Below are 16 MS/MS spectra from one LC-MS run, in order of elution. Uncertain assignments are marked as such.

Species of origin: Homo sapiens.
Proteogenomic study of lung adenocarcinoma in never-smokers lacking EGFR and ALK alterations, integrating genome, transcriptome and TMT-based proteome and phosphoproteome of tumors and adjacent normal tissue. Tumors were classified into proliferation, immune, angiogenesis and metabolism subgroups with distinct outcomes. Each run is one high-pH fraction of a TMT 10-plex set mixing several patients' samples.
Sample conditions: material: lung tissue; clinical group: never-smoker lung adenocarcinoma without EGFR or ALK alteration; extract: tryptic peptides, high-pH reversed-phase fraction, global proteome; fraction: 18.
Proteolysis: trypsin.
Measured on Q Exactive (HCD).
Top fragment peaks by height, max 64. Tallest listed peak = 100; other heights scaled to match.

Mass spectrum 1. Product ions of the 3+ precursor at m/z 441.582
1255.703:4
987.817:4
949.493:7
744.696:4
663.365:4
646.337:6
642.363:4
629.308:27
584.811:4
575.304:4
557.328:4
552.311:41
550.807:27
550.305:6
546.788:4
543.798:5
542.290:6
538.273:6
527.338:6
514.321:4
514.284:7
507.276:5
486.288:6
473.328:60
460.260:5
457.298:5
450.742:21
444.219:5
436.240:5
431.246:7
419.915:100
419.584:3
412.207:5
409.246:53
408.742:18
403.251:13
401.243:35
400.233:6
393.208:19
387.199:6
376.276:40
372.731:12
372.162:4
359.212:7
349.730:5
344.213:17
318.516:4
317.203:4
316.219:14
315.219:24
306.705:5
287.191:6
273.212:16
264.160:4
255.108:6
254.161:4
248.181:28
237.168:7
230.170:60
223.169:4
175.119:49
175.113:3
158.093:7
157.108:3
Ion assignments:
- y(1) +K(tmt), 376.276
- y(2) +P, 473.328
- y(2)++, 237.168
- y(3)++ +R, 315.219
- y(4)++ +D, 372.731
- b(1) +(tmt)-N, 344.213
- b(2) +S, 431.246
- y(3)-NH3++, 306.705
- b(3)-CH4SO, 514.284
- b(4)-CH4SO, 629.308
- a(1), 316.219
- a(2), 403.251
- prec-CH4SO+++, 419.915
- intact tag, 230.170
Proposed peptide: (tmt)-NSM(ox)DRPK(tmt) selected as M+1 - very high

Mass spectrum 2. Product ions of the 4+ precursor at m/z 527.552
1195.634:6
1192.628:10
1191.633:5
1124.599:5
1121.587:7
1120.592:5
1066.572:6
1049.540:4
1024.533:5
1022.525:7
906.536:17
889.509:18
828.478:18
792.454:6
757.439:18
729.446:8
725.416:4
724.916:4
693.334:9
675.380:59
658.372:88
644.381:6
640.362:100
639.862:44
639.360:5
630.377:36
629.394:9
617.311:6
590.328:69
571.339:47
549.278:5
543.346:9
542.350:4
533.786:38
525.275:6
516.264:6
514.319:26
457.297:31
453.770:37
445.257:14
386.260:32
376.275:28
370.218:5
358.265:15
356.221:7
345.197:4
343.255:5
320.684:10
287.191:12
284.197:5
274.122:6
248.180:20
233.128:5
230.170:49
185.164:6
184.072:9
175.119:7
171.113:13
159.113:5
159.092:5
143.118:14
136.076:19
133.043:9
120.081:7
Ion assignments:
- y(1) +K(tmt), 376.275
- y(5), 906.536
- y(5)++, 453.770
- y(6) +C(cam), 1066.572
- y(6)++, 533.786
- y(7)++ +L, 590.328
- y(8)++ +V, 639.862
- y(9)++ +A, 675.380
- y(10)++ +V, 724.916
- b(1) +(tmt)-G, 287.191
- b(2) +V, 386.260
- b(3) +A, 457.297
- b(4) +G, 514.319
- b(5) +G, 571.339
- b(6) +S, 658.372
- b(7) +V, 757.439
- b(8) +A, 828.478
- y(3)-NH3, 629.394
- y(4)-NH3, 792.454
- y(5)-NH3, 889.509
- y(5)-NH3++, 445.257
- y(6)-NH3, 1049.540
- y(6)-NH3++, 525.275
- b(6)-H2O, 640.362
- a(2), 358.265
- a(5), 543.346
- a(6), 630.377
- a(7), 729.446
- internal-VA-CO, 143.118
- internal-VA, 171.113
- internal-LC(cam), 274.122
- internal-AVL, 284.197
- C(cam) immonium, 133.043
- Y immonium, 136.076
- intact tag, 230.170
- y(10)++ isotope, 725.416
Proposed peptide: (tmt)-GVAGGSVAVLC(cam)PYNRK(tmt) selected as M+1 - very high

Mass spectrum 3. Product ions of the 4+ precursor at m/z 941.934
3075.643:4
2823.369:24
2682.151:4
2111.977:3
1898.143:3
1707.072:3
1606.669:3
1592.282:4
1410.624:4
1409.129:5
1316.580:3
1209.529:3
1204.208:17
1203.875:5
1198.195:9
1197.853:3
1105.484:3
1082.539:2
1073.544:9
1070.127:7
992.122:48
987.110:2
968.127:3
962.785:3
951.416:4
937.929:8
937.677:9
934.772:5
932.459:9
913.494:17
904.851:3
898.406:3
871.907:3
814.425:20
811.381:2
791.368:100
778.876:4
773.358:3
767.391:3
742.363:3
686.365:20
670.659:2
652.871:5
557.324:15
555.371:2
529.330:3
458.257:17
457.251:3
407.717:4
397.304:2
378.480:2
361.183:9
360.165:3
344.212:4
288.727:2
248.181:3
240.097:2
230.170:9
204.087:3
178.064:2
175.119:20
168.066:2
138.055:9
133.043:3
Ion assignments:
- y(1) +R, 175.119
- y(3) +GE, 361.183
- y(7), 791.368
- y(15)++, 778.876
- y(25)+++, 951.416
- b(1) +(tmt)-N, 344.212
- b(2) +N, 458.257
- b(3) +V, 557.324
- b(4) +E, 686.365
- b(5) +Q, 814.425
- b(6) +V, 913.494
- b(22)+++, 934.772
- b(24)+++ +GD, 992.122
- y(7)-H2O, 773.358
- y(18)-NH3++, 932.459
- a(3), 529.330
- prec-NH3++++, 937.677
- C(cam) immonium, 133.043
- intact tag, 230.170
- prec-NH3++++ isotope, 937.929
Proposed peptide: (tmt)-NNVEQVC(cam)C(cam)SFEC(cam)QPARGPP(ox)GLRGDPGFEGER - very low

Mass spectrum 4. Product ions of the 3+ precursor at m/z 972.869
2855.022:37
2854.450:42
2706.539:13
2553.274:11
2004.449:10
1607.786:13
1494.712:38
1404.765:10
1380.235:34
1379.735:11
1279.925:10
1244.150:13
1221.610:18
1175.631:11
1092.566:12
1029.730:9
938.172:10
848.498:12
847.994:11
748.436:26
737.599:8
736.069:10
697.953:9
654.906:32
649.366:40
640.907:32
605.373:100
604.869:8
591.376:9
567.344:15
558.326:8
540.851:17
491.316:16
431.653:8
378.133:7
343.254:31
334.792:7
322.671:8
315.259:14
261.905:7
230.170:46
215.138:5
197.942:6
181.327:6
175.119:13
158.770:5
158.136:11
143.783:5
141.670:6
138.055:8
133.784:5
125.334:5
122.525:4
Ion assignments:
- y(1) +R, 175.119
- y(5), 649.366
- y(6) +V, 748.436
- y(9) +SQE, 1092.566
- y(10) +E, 1221.610
- y(13) +GTD, 1494.712
- y(14) +I, 1607.786
- b(1) +(tmt)-L, 343.254
- b(3) +SH, 567.344
- b(5)++ +GK(tmt), 491.316
- b(6)++ +V, 540.851
- b(7)++ +E, 605.373
- b(8)++ +V, 654.906
- b(12)++, 847.994
- a(1), 315.259
- internal-TI, 215.138
- intact tag, 230.170
- b(12)++ isotope, 848.498
Proposed peptide: (tmt)-LSHGK(tmt)VEVIGTDESQEVPYTIR selected as M+1 - very high

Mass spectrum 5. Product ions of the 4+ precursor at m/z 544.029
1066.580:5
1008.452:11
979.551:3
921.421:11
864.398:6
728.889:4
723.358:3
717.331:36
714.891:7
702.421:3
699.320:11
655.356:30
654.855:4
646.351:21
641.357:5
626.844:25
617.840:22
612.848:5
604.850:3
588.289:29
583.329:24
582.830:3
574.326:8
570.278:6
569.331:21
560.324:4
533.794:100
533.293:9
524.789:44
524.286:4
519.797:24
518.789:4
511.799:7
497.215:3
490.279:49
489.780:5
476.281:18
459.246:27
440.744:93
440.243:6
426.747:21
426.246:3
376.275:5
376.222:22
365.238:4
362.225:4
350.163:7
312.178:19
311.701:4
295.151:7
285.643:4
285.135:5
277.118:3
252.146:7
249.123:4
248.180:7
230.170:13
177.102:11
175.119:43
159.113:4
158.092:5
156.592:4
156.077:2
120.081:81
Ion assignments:
- y(1) +R, 175.119
- y(2) +H, 312.178
- y(2)++, 156.592
- y(3) +F, 459.246
- y(4) +E, 588.289
- y(5) +E, 717.331
- y(6) +F, 864.398
- y(7) +G, 921.421
- y(8) +S, 1008.452
- y(1)-NH3, 158.092
- y(2)-NH3, 295.151
- y(4)-H2O, 570.278
- y(4)-H2O++, 285.643
- y(5)-H2O, 699.320
- y(5)-H2O++, 350.163
- F immonium, 120.081
- intact tag, 230.170
Proposed peptide: (tmt)-ARYEEVSVSGFEEFHR selected as M+2 - high

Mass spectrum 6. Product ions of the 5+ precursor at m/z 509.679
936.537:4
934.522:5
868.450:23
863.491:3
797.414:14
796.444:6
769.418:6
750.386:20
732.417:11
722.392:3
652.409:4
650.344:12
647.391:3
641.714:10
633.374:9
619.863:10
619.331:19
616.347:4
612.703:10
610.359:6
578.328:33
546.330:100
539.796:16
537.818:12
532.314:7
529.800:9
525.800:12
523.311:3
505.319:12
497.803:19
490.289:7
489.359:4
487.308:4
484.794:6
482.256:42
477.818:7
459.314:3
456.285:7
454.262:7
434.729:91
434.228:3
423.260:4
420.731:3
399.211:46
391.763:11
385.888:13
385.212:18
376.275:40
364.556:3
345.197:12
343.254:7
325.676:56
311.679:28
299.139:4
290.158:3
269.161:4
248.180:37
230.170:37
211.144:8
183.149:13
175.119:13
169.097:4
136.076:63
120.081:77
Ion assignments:
- y(1) +K(tmt), 376.275
- y(4)++ +LHR, 391.763
- y(5)++ +E, 456.285
- y(6)++ +M(ox), 529.800
- y(7)++ +P, 578.328
- y(7)+++, 385.888
- b(1) +(tmt)-D, 345.197
- b(2) +H, 482.256
- b(3)++ +P, 290.158
- b(4) +A, 650.344
- b(4)++, 325.676
- b(5) +F, 797.414
- b(5)++, 399.211
- b(6) +A, 868.450
- b(6)++, 434.729
- b(8)++ +PL, 539.796
- y(3)-NH3, 652.409
- y(6)-CH4SO++, 497.803
- y(7)-CH4SO++, 546.330
- a(2), 454.262
- a(5), 769.418
- internal-PA, 169.097
- internal-PL-CO, 183.149
- internal-PL, 211.144
- F immonium, 120.081
- Y immonium, 136.076
- intact tag, 230.170
Proposed peptide: (tmt)-DHPAFAPLYFPM(ox)ELHRK(tmt) selected as M+1 - very high

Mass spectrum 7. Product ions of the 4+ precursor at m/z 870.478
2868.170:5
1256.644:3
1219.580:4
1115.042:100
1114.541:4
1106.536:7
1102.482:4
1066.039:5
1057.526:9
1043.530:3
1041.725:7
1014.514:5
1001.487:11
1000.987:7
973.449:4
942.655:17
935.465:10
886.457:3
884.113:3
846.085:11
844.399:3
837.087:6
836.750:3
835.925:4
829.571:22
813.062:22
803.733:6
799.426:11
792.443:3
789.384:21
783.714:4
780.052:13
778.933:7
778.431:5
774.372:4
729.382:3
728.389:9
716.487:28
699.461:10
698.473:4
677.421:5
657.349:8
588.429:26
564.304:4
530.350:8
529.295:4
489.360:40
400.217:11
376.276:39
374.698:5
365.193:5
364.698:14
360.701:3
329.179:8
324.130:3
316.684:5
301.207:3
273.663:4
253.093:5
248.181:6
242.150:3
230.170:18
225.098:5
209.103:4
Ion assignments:
- y(1) +K(tmt), 376.276
- y(2) +I, 489.360
- y(3) +V, 588.429
- y(4) +Q, 716.487
- y(5) +L, 829.571
- y(6) +L, 942.655
- y(7) +V, 1041.725
- b(1) +(tmt)-A, 301.207
- b(4) +GGN, 529.295
- b(5) +Q, 657.349
- b(6) +A, 728.389
- b(7) +A, 799.426
- b(8) +S, 886.457
- b(9) +Q, 1014.514
- b(11) +LE, 1256.644
- b(17)++, 935.465
- b(18)++ +M, 1000.987
- b(19)++ +L, 1057.526
- b(20)++ +D, 1115.042
- b(21)+++ +H, 789.384
- b(22)+++ +A, 813.062
- b(23)+++ +V, 846.085
- y(4)-H2O, 698.473
- y(4)-NH3, 699.461
- b(20)-NH3++, 1106.536
- internal-HA, 209.103
- internal-DH-CO, 225.098
- internal-QL, 242.150
- internal-DH, 253.093
- internal-DHA, 324.130
- internal-SQL, 329.179
- internal-ASQL, 400.217
- intact tag, 230.170
- b(18)++ isotope, 1001.487
Proposed peptide: (tmt)-AGGNQAASQLEEAGRAEMLDHAVLLQVIK(tmt) selected as M+1 - very high

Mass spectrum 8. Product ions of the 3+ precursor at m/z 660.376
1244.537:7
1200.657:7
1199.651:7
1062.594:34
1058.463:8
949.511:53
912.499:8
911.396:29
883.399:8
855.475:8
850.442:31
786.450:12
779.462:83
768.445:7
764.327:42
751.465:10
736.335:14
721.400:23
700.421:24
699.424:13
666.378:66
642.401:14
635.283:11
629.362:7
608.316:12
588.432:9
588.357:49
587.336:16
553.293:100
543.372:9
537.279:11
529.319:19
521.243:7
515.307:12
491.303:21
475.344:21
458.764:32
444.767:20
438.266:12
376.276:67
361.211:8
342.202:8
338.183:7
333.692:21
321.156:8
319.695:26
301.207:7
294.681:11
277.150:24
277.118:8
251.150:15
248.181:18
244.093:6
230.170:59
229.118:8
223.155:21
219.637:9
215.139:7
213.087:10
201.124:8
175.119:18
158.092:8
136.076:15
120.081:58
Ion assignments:
- y(1) +R, 175.119
- y(2) +Y, 338.183
- y(4) +AQ, 537.279
- y(5) +A, 608.316
- y(6) +L, 721.400
- y(7) +E, 850.442
- y(8) +V, 949.511
- y(9) +L, 1062.594
- y(10) +H, 1199.651
- b(1) +(tmt)-A, 301.207
- b(2) +H, 438.266
- b(2)++, 219.637
- b(3) +D, 553.293
- b(3)++, 277.150
- b(4) +I, 666.378
- b(4)++, 333.692
- b(5) +L, 779.462
- b(6)++ +H, 458.764
- b(7)++ +L, 515.307
- b(9)++ +VE, 629.362
- y(1)-NH3, 158.092
- y(2)-NH3, 321.156
- a(5), 751.465
- internal-DI-CO, 201.124
- internal-LH-CO, 223.155
- internal-DI, 229.118
- internal-LH, 251.150
- internal-DIL, 342.202
- Y immonium, 136.076
- intact tag, 230.170
- y(10) isotope, 1200.657
Proposed peptide: (tmt)-AHDILHLVELAAQYR selected as M+1 - very high

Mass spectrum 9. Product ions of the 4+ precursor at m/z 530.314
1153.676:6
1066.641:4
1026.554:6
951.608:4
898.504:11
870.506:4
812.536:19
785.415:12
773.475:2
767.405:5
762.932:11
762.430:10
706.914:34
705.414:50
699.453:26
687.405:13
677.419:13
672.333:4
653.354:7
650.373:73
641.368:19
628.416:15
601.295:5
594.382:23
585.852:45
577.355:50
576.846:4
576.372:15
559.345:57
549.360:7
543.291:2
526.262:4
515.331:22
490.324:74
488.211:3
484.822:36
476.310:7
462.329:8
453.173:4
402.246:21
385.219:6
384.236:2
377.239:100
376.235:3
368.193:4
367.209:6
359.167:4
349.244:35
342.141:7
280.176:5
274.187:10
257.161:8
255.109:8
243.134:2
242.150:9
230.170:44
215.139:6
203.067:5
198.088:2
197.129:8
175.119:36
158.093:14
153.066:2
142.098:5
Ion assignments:
- y(1) +R, 175.119
- y(2) +V, 274.187
- y(3) +Q, 402.246
- y(4) +L, 515.331
- y(5) +L, 628.416
- y(6) +A, 699.453
- y(7) +L, 812.536
- y(8)++ +R, 484.822
- y(10)++ +SD, 585.852
- y(11)++ +E, 650.373
- y(12)++ +I, 706.914
- b(1) +(tmt)-F, 377.239
- b(2) +L, 490.324
- b(3) +S, 577.355
- b(4) +Q, 705.414
- b(9)++, 653.354
- y(1)-NH3, 158.093
- y(2)-NH3, 257.161
- y(3)-H2O, 384.236
- y(3)-NH3, 385.219
- y(8)-NH3, 951.608
- y(8)-NH3++, 476.310
- y(9)-NH3, 1066.641
- y(10)-NH3, 1153.676
- y(10)-H2O++, 576.846
- y(11)-H2O++, 641.368
- y(13)-NH3++, 762.430
- b(3)-H2O, 559.345
- b(4)-H2O, 687.405
- a(1), 349.244
- a(2), 462.329
- a(3), 549.360
- a(4), 677.419
- internal-SD, 203.067
- internal-IE-CO, 215.139
- internal-QI, 242.150
- internal-IE, 243.134
- internal-SDR, 359.167
- internal-ESDR, 488.211
- intact tag, 230.170
- y(13)-NH3++ isotope, 762.932
Proposed peptide: (tmt)-FLSQIESDRLALLQVR selected as M+1 - very high

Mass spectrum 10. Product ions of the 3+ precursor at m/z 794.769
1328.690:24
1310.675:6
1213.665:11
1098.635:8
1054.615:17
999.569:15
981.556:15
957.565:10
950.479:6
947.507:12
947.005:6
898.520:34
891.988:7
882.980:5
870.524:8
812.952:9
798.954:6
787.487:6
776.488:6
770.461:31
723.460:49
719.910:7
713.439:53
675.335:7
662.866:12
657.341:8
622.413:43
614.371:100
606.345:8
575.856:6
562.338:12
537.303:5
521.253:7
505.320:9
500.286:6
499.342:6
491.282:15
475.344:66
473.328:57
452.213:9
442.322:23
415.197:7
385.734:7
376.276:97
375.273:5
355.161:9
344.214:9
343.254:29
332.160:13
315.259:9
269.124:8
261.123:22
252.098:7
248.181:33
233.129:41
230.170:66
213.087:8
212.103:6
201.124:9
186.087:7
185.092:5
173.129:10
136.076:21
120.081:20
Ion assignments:
- y(1) +K(tmt), 376.276
- y(2) +V, 475.344
- y(3) +F, 622.413
- y(4) +T, 723.460
- y(6) +YA, 957.565
- y(7) +P, 1054.615
- b(1) +(tmt)-L, 343.254
- b(2) +V, 442.322
- b(3) +G, 499.342
- b(4) +D, 614.371
- b(5) +V, 713.439
- b(6) +G, 770.461
- b(7) +Q, 898.520
- b(8) +T, 999.569
- b(9) +V, 1098.635
- b(10) +D, 1213.665
- b(11) +D, 1328.690
- y(5)-H2O, 776.488
- b(8)-H2O, 981.556
- b(11)-H2O, 1310.675
- a(1), 315.259
- a(7), 870.524
- internal-TV-CO, 173.129
- internal-DP-CO, 185.092
- internal-GQ, 186.087
- internal-TV, 201.124
- internal-DP, 213.087
- internal-PY-CO, 233.129
- internal-PY, 261.123
- internal-PYA, 332.160
- F immonium, 120.081
- Y immonium, 136.076
- intact tag, 230.170
Proposed peptide: (tmt)-LVGDVGQTVDDPYATFVK(tmt) - very high

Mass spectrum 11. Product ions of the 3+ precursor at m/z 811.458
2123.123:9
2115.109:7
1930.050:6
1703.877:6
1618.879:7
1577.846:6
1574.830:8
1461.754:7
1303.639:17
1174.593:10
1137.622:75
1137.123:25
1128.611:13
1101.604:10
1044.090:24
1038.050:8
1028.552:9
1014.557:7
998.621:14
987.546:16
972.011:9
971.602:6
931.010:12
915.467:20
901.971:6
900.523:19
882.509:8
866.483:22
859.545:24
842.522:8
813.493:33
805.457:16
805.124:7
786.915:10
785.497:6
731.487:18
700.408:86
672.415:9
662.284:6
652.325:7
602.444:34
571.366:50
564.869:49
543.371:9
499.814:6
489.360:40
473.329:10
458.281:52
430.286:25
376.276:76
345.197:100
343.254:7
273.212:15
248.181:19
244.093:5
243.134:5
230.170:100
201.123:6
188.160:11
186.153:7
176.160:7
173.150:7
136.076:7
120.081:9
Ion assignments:
- y(1) +K(tmt), 376.276
- y(2) +L, 489.360
- y(3) +L, 602.444
- y(4) +E, 731.487
- y(5) +Q, 859.545
- y(7)++ +LR, 564.869
- y(11), 1618.879
- y(12)++ +L, 866.483
- y(13)++ +E, 931.010
- y(14)++ +L, 987.546
- y(15)++ +L, 1044.090
- b(1) +(tmt)-D, 345.197
- b(2) +L, 458.281
- b(3) +L, 571.366
- b(4) +E, 700.408
- b(5) +L, 813.493
- b(6) +S, 900.523
- b(8) +C(cam)N, 1174.593
- b(9) +E, 1303.639
- b(11)++ +LR, 786.915
- b(13)++ +QE, 915.467
- b(14)++ +L, 972.011
- b(15)++ +L, 1028.552
- y(5)-NH3, 842.522
- y(6)-NH3, 998.621
- y(6)-NH3++, 499.814
- b(6)-H2O, 882.509
- a(2), 430.286
- a(3), 543.371
- a(4), 672.415
- a(5), 785.497
- prec-H2O+++, 805.124
- prec-NH3+++, 805.457
- internal-LS, 201.123
- internal-LE, 243.134
- internal-NE, 244.093
- intact tag, 230.170
Proposed peptide: (tmt)-DLLELSC(cam)NELRQELLK(tmt) selected as M+1 - very high

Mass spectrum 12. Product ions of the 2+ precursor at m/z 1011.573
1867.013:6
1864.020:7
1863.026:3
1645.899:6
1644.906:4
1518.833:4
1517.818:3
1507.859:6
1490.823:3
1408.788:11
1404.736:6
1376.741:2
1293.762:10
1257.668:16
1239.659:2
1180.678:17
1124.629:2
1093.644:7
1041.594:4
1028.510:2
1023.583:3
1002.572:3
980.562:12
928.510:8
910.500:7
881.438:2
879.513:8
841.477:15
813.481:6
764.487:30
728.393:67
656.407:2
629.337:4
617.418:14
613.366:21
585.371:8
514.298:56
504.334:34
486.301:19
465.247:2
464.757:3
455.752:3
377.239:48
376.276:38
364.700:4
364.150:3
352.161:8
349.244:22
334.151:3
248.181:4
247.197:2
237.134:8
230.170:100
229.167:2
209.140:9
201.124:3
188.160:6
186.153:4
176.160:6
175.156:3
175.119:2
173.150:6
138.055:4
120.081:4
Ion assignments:
- y(1) +K(tmt), 376.276
- y(2) +Q, 504.334
- y(3) +I, 617.418
- y(4) +F, 764.487
- y(5) +D, 879.513
- y(6) +T, 980.562
- y(7) +L, 1093.644
- y(8) +S, 1180.678
- y(9) +I, 1293.762
- y(10) +D, 1408.788
- y(11) +V, 1507.859
- y(12) +H, 1644.906
- b(1) +(tmt)-F, 377.239
- b(2) +H, 514.298
- b(3) +V, 613.366
- b(4) +D, 728.393
- b(5) +I, 841.477
- b(6) +S, 928.510
- b(6)++, 464.757
- b(7) +L, 1041.594
- b(9) +TD, 1257.668
- b(9)++, 629.337
- b(10) +F, 1404.736
- b(11) +I, 1517.818
- y(11)-NH3, 1490.823
- b(6)-H2O, 910.500
- b(6)-H2O++, 455.752
- b(7)-H2O, 1023.583
- b(8)-H2O, 1124.629
- b(9)-H2O, 1239.659
- a(1), 349.244
- a(2), 486.301
- a(3), 585.371
- a(5), 813.481
- a(10), 1376.741
- prec-NH3++, 1002.572
- internal-IS, 201.124
- internal-HV-CO, 209.140
- internal-HV, 237.134
- internal-HVD, 352.161
- internal-TDF, 364.150
- internal-HVDI, 465.247
- F immonium, 120.081
- intact tag, 230.170
- b(11) isotope, 1518.833
- y(12) isotope, 1645.899
Proposed peptide: (tmt)-FHVDISLTDFIQK(tmt) selected as M+1 - very high

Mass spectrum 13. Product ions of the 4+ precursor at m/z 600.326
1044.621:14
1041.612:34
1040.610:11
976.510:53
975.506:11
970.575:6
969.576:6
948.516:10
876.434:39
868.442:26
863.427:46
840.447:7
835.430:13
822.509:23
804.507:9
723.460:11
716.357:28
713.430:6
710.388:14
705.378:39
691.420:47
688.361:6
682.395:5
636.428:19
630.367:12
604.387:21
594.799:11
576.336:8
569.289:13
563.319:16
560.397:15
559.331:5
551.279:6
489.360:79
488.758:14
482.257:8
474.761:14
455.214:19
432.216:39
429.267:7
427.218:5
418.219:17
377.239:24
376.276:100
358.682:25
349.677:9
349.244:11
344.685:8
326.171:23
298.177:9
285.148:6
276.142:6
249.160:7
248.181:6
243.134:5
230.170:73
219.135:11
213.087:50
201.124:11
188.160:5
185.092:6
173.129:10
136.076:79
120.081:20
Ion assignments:
- y(1) +K(tmt), 376.276
- y(2) +I, 489.360
- y(3) +D, 604.387
- y(4) +S, 691.420
- y(5) +L, 804.507
- b(2) +(tmt)-DH, 482.257
- b(3) +S, 569.289
- b(3)++, 285.148
- b(4) +F, 716.357
- b(4)++, 358.682
- b(5) +F, 863.427
- b(5)++, 432.216
- b(6) +I, 976.510
- b(6)++, 488.758
- b(8)++ +PD, 594.799
- b(3)-H2O, 551.279
- b(3)-H2O++, 276.142
- b(4)-H2O++, 349.677
- a(4), 688.361
- a(5), 835.430
- a(6), 948.516
- internal-LS-CO, 173.129
- internal-PD-CO, 185.092
- internal-LS, 201.124
- internal-PD, 213.087
- internal-IE, 243.134
- internal-IPD, 326.171
- internal-PDIE, 455.214
- F immonium, 120.081
- Y immonium, 136.076
- intact tag, 230.170
Proposed peptide: (tmt)-DHSFFIPDIEYLSDIK(tmt) selected as M+1 - very high

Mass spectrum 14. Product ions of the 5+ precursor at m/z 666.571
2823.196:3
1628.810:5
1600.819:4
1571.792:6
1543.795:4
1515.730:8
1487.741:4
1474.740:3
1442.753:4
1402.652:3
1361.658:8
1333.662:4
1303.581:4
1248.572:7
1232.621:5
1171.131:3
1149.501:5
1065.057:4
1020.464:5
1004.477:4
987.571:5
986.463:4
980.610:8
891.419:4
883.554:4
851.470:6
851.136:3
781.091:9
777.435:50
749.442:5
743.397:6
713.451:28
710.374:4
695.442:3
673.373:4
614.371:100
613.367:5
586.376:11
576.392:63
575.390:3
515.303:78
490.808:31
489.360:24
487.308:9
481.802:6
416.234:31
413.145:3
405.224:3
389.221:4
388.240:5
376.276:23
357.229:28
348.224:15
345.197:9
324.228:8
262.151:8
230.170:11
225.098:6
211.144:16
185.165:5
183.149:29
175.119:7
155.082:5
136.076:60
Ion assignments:
- y(1) +K(tmt), 376.276
- y(2) +L, 489.360
- y(3) +S, 576.392
- y(4) +H, 713.451
- y(4)++, 357.229
- y(6) +GI, 883.554
- y(7) +P, 980.610
- y(7)++, 490.808
- y(16)++, 1065.057
- y(16)+++, 710.374
- y(17)+++ +V, 743.397
- y(18)++ +L, 1171.131
- y(18)+++, 781.091
- y(20)+++ +PI, 851.136
- b(1) +(tmt)-D, 345.197
- b(2) +A, 416.234
- b(3) +V, 515.303
- b(4) +V, 614.371
- b(5) +Y, 777.435
- b(7) +PI, 987.571
- y(4)-H2O, 695.442
- y(4)-H2O++, 348.224
- y(7)-H2O++, 481.802
- a(2), 388.240
- a(3), 487.308
- a(4), 586.376
- a(5), 749.442
- internal-PG, 155.082
- internal-PI-CO, 183.149
- internal-PI, 211.144
- internal-HS, 225.098
- internal-PIL, 324.228
- internal-FTR, 405.224
- Y immonium, 136.076
- intact tag, 230.170
- y(20)+++ isotope, 851.470
Proposed peptide: (tmt)-DAVVYPILVEFTREVEEEPGIHSLK(tmt) selected as M+1 - very high

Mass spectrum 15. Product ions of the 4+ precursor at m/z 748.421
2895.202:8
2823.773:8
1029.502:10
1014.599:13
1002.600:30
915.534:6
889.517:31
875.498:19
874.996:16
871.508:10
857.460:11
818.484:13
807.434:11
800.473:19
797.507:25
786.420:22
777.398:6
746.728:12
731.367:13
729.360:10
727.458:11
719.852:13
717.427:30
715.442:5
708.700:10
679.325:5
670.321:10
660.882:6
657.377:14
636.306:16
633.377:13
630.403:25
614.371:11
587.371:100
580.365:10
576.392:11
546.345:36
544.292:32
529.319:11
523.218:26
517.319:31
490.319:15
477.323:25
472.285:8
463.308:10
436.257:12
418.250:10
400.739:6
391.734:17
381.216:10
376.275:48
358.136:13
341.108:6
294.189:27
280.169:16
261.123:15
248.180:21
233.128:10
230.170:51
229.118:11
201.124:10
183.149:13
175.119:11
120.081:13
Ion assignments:
- y(1) +K(tmt), 376.275
- y(2) +N, 490.319
- y(3) +P, 587.371
- y(3)++, 294.189
- y(5) +PI, 797.507
- b(2) +(tmt)-TS, 418.250
- b(3) +V, 517.319
- b(4) +L, 630.403
- b(5) +S, 717.427
- b(6) +T, 818.484
- b(7) +A, 889.517
- b(8) +L, 1002.600
- b(6)-H2O, 800.473
- b(7)-H2O, 871.508
- internal-NQD, 358.136
- internal-PYFD, 523.218
- internal-PYFDL, 636.306
- F immonium, 120.081
- intact tag, 230.170
Proposed peptide: (tmt)-TSVLSTALPYFDLVNQDVPIPNK(tmt) selected as M+1 - high

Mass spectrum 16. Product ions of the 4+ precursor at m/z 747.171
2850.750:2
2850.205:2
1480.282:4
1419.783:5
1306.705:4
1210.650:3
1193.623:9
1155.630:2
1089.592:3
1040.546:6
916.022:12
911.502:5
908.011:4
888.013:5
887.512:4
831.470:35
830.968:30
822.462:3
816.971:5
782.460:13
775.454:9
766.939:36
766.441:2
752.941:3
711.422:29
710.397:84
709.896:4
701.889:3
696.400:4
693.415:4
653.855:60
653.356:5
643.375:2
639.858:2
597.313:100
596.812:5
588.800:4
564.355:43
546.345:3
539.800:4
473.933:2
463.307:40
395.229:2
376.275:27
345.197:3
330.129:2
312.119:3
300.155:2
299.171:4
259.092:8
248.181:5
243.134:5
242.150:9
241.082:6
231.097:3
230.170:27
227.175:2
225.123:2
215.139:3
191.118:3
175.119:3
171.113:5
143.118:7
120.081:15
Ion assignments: none made
Proposed peptide: unassigned